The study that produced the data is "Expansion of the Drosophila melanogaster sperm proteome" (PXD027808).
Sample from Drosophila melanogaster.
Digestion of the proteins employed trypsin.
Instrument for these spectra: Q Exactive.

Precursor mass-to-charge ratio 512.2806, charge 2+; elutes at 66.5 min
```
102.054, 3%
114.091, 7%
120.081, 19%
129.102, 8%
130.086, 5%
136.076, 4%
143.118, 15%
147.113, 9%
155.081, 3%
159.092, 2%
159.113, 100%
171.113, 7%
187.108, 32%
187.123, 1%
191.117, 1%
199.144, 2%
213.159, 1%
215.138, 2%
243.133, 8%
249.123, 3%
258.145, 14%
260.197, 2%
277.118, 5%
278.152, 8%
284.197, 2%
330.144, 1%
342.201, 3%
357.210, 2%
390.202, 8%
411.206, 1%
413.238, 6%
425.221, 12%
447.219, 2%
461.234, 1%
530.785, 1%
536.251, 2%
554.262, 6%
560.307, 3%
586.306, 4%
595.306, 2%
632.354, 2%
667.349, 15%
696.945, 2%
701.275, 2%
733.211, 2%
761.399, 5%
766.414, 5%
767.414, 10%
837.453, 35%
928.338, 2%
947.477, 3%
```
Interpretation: SVAVIEFMK, probability 99%
Molecular formula: C47H78N10O13S
Precursor mass error: -0.4 ppm
Bond coverage: 7 of 8
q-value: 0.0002
Source protein: GH12158p (anon-WO0140519.42, Q9VFT7)
Residues: 528-536
Fragment ions:
159.113,a(2)
837.453,y(7)
187.108,b(2)
120.081,immonium F
667.349,y(5)
143.118,VA-CO internal
258.145,b(3)
425.221,y(3)
147.113,y(1)
278.152,y(2)
390.202,IEF internal
129.102,y(1)-H2O
243.133,IE internal
171.113,VA internal
413.238,AVIE internal
554.262,y(4)
766.414,y(6)
277.118,EF internal
130.086,y(1)-NH3
102.054,immonium E
249.123,EF-CO internal
342.201,VIE internal
357.210,b(4)
536.251,y(4)-H2O
215.138,IE-CO internal
284.197,AVI internal
213.159,VI internal